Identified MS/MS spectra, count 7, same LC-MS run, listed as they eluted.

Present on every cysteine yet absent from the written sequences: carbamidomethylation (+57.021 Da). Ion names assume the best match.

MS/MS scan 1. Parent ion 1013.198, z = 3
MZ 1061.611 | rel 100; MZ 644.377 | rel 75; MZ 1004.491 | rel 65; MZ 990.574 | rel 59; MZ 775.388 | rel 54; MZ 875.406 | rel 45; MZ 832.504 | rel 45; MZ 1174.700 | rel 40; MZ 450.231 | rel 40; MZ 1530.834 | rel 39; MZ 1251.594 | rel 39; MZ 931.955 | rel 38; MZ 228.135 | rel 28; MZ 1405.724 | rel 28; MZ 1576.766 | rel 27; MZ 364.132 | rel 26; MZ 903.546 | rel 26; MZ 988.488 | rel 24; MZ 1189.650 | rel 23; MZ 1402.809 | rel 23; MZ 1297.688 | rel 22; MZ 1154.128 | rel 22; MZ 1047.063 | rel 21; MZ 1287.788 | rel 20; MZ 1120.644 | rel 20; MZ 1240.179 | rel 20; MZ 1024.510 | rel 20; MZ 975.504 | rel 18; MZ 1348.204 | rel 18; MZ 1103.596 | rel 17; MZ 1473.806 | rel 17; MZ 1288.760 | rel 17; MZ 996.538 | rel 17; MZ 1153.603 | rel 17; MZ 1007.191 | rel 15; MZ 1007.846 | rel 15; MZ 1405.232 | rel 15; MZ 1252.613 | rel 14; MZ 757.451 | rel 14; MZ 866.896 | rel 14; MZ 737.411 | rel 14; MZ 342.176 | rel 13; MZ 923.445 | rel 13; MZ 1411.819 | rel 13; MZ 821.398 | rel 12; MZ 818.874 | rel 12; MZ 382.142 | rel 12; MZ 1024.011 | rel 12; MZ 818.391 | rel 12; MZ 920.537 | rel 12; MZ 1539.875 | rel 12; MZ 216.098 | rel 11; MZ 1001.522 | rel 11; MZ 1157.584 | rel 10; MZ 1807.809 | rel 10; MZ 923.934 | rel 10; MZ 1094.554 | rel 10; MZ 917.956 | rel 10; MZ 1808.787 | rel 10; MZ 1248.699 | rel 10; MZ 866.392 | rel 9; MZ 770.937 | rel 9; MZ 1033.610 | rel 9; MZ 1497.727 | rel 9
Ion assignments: 216.098 int. NT, 228.135 b2, 342.176 b3, 832.504 y7, 866.392 b16-H2O^2+, 866.896 b16-NH3^2+, 875.406 b16^2+, 903.546 y8, 923.445 b17-NH3^2+, 931.955 b17^2+, 988.488 b18^2+, 990.574 y9, 996.538 y18^2+, 1007.191 prec-NH3^3+, 1024.011 b19^2+, 1024.510 b19^2+ 13C, 1047.063 y19^2+, 1061.611 y10, 1103.596 y20^2+, 1154.128 y21^2+, 1174.700 y11, 1189.650 y22^2+, 1240.179 y23^2+, 1251.594 b12-H2O, 1287.788 y12, 1297.688 y24^2+, 1348.204 y25^2+, 1402.809 y13, 1405.232 y26^2+, 1405.724 y26^2+ 13C, 1497.727 b14, 1539.875 y14
Proposed sequence: INNTDTATLTHSEVHDLIASAGLQFVLR picked at isotope +1 (almost certain, 99%)

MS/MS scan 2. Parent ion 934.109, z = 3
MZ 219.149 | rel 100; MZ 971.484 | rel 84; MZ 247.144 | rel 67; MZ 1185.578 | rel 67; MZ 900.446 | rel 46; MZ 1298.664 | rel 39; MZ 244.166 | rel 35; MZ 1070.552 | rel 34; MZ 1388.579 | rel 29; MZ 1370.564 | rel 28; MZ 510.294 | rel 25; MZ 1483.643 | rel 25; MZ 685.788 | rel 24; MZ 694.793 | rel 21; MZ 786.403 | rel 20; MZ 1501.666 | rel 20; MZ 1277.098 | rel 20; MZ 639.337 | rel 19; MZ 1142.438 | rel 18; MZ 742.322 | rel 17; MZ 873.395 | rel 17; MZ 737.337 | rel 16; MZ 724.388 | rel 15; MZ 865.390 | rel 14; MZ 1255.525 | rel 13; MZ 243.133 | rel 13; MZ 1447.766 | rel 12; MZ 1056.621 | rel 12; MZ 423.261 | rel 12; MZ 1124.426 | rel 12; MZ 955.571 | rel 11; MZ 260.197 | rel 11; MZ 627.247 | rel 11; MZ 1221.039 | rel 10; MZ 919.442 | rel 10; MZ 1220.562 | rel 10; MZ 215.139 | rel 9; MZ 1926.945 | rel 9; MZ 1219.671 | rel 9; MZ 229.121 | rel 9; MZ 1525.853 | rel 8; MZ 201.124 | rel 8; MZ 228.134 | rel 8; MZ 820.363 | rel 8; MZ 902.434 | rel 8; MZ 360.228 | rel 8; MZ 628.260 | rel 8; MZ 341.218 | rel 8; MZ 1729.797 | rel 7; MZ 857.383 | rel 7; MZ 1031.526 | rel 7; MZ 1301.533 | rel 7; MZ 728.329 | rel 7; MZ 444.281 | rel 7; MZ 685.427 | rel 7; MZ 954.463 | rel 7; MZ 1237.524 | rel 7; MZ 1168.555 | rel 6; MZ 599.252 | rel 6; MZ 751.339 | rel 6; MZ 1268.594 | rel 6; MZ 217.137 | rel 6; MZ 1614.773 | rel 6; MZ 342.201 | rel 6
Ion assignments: 201.124 int. SI, 219.149 a2, 229.121 int. ID, 247.144 b2, 260.197 y2, 342.201 int. ILD, 360.228 b3, 423.261 y3, 510.294 y4, 639.337 y5, 685.788 b12-H2O^2+, 694.793 b12^2+, 751.339 b13^2+, 786.403 y6, 865.390 b15^2+, 873.395 b7, 900.446 y7, 954.463 y8-NH3, 971.484 y8, 1070.552 y9, 1168.555 y10-NH3, 1185.578 y10, 1220.562 y21^2+, 1277.098 y22^2+, 1298.664 y11, 1370.564 b12-H2O, 1388.579 b12, 1483.643 b13-H2O, 1501.666 b13, 1926.945 y17
Proposed sequence: FVIDCTHPSEDSILDVANFESYLK picked at isotope +1 (almost certain, 99%)

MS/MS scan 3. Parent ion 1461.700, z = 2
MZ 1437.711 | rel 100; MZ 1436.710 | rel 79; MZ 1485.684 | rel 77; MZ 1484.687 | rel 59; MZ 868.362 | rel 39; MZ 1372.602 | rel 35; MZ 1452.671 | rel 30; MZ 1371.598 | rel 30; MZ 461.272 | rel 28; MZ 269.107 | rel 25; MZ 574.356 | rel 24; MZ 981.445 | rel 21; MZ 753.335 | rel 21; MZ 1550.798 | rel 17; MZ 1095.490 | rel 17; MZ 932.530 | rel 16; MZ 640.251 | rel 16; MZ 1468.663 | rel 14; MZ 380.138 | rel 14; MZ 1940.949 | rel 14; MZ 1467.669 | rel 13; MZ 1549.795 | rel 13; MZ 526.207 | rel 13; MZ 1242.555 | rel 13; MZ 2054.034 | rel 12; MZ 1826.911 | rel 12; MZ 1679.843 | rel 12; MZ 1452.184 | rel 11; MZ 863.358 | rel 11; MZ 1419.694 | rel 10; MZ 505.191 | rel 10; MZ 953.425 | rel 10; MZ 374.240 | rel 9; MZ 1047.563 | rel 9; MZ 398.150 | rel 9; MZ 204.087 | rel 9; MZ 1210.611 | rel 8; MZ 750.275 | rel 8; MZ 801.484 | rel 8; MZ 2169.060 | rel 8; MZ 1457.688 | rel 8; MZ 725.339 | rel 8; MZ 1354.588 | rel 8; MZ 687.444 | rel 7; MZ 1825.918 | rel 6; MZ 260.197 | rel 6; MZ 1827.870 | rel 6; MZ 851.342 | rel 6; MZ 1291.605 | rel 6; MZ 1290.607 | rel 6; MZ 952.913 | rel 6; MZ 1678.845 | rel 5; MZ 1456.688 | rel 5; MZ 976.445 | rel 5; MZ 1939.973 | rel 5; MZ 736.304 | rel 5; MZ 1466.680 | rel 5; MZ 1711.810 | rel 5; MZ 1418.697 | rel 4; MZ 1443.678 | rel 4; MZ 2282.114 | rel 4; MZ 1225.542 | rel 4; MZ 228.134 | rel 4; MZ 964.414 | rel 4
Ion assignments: 228.134 int. NL, 260.197 y2, 269.107 b2, 374.240 y3, 380.138 b3-H2O, 398.150 b3, 461.272 y4, 505.191 int. PEYD, 526.207 b4, 574.356 y5, 640.251 b5, 687.444 y6, 725.339 a6, 736.304 b6-NH3, 750.275 int. PEYDMN, 753.335 b6, 801.484 y7, 851.342 b7-NH3, 868.362 b7, 932.530 y8, 964.414 b8-NH3, 981.445 b8, 1095.490 b9, 1210.611 y10, 1225.542 b10-NH3, 1242.555 b10, 1371.598 b11, 1372.602 b11 13C, 1418.697 y12-H2O, 1419.694 y12-NH3, 1436.710 y12, 1437.711 y12 13C, 1452.184 prec-NH3^2+, 1456.688 a12, 1457.688 a12 13C, 1466.680 b12-H2O, 1467.669 b12-NH3, 1468.663 b12-NH3 13C, 1484.687 b12, 1485.684 b12 13C, 1549.795 y13, 1550.798 y13 13C, 1678.845 y14, 1679.843 y14 13C, 1825.918 y15, 1826.911 y15 13C
Proposed sequence: HMEQNLDLNFEIPEYDMNILSNLK picked at isotope +2 (almost certain, 99%)

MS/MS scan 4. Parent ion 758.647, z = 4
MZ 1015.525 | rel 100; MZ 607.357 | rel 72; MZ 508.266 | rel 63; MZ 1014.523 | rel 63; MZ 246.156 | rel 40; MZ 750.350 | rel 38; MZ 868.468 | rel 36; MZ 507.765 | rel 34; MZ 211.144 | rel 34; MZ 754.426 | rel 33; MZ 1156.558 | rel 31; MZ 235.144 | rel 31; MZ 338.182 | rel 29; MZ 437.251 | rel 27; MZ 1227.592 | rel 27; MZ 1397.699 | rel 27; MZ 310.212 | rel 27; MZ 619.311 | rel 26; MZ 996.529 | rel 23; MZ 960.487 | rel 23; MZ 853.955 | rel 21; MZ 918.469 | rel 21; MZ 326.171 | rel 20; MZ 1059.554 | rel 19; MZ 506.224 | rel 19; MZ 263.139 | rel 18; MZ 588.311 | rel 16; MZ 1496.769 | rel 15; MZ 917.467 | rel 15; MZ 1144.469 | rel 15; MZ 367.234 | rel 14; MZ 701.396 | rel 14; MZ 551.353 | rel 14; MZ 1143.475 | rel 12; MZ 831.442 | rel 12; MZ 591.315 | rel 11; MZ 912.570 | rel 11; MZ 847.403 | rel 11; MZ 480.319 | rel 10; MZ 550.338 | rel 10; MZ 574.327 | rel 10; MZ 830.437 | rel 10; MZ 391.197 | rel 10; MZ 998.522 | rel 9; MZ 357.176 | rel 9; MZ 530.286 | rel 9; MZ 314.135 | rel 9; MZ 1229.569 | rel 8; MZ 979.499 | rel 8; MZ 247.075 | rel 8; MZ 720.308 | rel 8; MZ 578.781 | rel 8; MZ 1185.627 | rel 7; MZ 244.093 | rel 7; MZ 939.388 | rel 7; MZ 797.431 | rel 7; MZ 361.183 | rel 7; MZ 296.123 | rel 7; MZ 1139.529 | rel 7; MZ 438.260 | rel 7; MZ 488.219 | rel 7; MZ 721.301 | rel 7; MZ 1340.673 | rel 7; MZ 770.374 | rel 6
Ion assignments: 211.144 int. PI, 235.144 a2, 244.093 int. QD, 263.139 b2, 310.212 int. PIV, 338.182 y2, 357.176 int. QDI, 367.234 int. PIVG, 391.197 b3, 437.251 y3, 480.319 int. PIVGL, 488.219 b4-H2O, 506.224 b4, 550.338 y4, 551.353 int. PIVGLA, 574.327 int. PIVYT, 578.781 y9^2+, 591.315 a5, 607.357 y5, 619.311 b5, 750.350 b6, 754.426 y6, 847.403 b7, 853.955 y15^2+, 868.468 y7, 960.487 b8, 979.499 y8-NH3, 996.529 y8, 1059.554 b9, 1139.529 y9-NH3, 1156.558 y9, 1227.592 y10, 1340.673 y11, 1397.699 y12, 1496.769 y13
Proposed sequence: YVQDIMPIVYTPIVGLACQNFGLVYR picked at isotope +2 (almost certain, 99%)

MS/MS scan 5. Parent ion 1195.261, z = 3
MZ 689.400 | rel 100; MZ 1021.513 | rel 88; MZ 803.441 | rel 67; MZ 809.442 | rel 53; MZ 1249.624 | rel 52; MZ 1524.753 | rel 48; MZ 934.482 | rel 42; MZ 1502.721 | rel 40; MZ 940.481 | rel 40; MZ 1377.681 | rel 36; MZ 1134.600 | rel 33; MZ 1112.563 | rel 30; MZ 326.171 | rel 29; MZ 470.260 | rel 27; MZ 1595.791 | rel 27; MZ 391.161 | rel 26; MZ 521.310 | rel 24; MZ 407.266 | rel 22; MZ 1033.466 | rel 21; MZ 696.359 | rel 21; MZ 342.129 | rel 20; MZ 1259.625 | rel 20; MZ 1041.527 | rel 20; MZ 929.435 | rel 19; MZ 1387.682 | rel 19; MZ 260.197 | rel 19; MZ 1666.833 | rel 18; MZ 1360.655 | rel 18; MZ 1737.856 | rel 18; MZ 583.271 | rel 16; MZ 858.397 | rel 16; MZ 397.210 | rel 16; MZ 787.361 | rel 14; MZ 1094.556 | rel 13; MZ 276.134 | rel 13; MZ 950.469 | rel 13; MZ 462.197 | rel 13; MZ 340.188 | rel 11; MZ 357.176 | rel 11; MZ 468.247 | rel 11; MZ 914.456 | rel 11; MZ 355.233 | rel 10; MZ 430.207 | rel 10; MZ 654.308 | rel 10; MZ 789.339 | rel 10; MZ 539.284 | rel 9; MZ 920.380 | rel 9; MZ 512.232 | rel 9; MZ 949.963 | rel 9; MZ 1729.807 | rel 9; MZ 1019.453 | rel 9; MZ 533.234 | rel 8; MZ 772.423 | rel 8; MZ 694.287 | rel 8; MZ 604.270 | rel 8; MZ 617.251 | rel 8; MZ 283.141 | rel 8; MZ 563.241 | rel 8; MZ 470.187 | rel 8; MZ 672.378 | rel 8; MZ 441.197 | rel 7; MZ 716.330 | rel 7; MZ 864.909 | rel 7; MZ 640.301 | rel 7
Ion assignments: 260.197 y2, 276.134 int. FQ, 283.141 int. NPA, 340.188 int. PEI, 342.129 int. DPE, 355.233 b3, 357.176 int. LQD, 391.161 int. FQD, 407.266 y3, 430.207 int. PANF, 462.197 int. AFQD, 470.187 int. QDPE, 470.260 b4, 521.310 y4, 672.378 y6-NH3, 689.400 y6, 696.359 b6, 803.441 y7, 809.442 b7, 934.482 y8, 940.481 b8, 1021.513 y9, 1041.527 b9, 1094.556 b10-H2O, 1112.563 b10, 1134.600 y10, 1249.624 y11, 1259.625 b11, 1360.655 y12-NH3, 1377.681 y12, 1387.682 b12, 1502.721 b13, 1524.753 y13, 1595.791 y14, 1666.833 y15, 1737.856 y16
Proposed sequence: LLQDPEIMTAFQDP[Oxidation]EVAAAFQDISMNPANFIK picked at isotope +3 (highly likely, 90%)

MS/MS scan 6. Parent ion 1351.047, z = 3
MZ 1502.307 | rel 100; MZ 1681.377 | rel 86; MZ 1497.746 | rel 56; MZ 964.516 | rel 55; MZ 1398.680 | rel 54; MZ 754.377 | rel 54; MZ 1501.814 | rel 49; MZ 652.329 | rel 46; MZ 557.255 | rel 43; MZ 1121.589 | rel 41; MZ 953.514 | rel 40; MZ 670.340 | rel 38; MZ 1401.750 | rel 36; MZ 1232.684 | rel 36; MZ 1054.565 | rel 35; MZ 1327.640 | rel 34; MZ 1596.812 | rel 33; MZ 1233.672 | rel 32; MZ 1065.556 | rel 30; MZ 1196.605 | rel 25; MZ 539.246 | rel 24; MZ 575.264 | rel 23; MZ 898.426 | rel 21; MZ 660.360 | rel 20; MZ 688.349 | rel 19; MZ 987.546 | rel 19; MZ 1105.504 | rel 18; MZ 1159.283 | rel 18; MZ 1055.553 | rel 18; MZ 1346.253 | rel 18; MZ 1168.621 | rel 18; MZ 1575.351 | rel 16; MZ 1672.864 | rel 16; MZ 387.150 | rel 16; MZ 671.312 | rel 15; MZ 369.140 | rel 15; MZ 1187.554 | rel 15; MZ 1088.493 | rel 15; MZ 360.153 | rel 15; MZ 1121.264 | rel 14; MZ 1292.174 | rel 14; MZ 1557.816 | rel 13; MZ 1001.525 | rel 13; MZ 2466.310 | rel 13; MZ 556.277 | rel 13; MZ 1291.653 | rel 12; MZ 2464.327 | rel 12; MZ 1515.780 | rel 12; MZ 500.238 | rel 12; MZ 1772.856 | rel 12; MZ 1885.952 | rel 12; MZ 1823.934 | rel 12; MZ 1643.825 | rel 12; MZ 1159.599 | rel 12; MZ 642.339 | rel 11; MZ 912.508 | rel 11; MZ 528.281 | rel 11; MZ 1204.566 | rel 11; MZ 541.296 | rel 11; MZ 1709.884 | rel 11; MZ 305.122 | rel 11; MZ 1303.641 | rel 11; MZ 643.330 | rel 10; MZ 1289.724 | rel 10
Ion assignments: 360.153 int. PDF, 387.150 b4-H2O, 500.238 b5-H2O, 556.277 int. PDFPV, 557.255 b6-H2O, 575.264 b6, 670.340 b7-H2O, 688.349 b7, 953.514 y7, 1054.565 y8, 1232.684 y21^2+, 1346.253 y23^2+, 1401.750 y11, 1501.814 y26^2+, 1502.307 y26^2+ 13C, 1515.780 y12, 1575.351 y27^2+, 1643.825 y13, 1672.864 y29-NH3^2+, 1681.377 y29^2+, 1885.952 y15, 2464.327 y21
Proposed sequence: ESSTLGLPDFPVDNLPLAALILEQNPHLTPYEIIYR picked at isotope +2 (highly likely, 90%)

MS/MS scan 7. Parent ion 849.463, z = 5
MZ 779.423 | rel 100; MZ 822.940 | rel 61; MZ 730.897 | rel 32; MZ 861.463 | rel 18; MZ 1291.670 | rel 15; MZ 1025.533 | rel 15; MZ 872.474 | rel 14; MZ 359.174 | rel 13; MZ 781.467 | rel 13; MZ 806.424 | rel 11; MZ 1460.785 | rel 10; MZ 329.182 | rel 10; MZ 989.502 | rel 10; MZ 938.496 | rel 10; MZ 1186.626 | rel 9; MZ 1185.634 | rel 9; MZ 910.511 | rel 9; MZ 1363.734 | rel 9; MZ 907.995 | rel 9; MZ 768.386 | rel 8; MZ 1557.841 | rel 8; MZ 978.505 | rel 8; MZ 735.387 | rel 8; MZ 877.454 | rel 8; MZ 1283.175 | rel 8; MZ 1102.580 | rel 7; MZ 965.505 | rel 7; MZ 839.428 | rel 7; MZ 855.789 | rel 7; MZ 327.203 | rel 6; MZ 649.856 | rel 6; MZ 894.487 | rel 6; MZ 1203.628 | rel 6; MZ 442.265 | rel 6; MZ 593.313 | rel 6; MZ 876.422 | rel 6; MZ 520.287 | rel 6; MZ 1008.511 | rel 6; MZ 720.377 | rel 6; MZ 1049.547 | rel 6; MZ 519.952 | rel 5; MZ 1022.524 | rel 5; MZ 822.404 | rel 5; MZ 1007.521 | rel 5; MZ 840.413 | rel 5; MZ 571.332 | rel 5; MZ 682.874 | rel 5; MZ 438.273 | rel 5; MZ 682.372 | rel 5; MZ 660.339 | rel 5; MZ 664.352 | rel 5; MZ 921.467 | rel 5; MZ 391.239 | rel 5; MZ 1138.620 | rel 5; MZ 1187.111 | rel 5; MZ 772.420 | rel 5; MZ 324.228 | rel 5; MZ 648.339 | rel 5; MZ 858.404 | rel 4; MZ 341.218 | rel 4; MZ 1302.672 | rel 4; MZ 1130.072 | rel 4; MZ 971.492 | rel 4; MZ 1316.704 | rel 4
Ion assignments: 327.203 int. NIV, 329.182 int. TLN, 341.218 int. LNI, 359.174 b3, 391.239 y8^2+, 442.265 int. ITLN, 519.952 y15^3+, 520.287 y15^3+ 13C, 571.332 y6, 648.339 int. PPPQID, 660.339 b6, 682.372 y13^2+, 682.874 y13^2+ 13C, 730.897 y14^2+, 779.423 y15^2+, 781.467 y8, 822.940 y16^2+, 858.404 b8-H2O, 872.474 y17^2+, 876.422 b8, 907.995 y18^2+, 910.511 y9, 965.505 y19^2+, 971.492 b9-H2O, 989.502 b9, 1007.521 y10-H2O, 1008.511 y10-NH3, 1022.524 y20^2+, 1025.533 y10, 1102.580 b10, 1130.072 y22^2+, 1138.620 y11, 1186.626 y23^2+, 1203.628 b11, 1316.704 b12, 1363.734 y13, 1460.785 y14, 1557.841 y15
Proposed sequence: NLMSTLSELITLNIVP[Oxidation]IINTNDAVSPPPQIDEPIGGRPGK picked at isotope +3 (highly likely, 90%)

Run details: The origin of the sample is Psylliodes chrysocephalus. The sample: material: whole body, adult females (pool of 4). Digestion protease: trypsin. Measured on Q Exactive (HCD).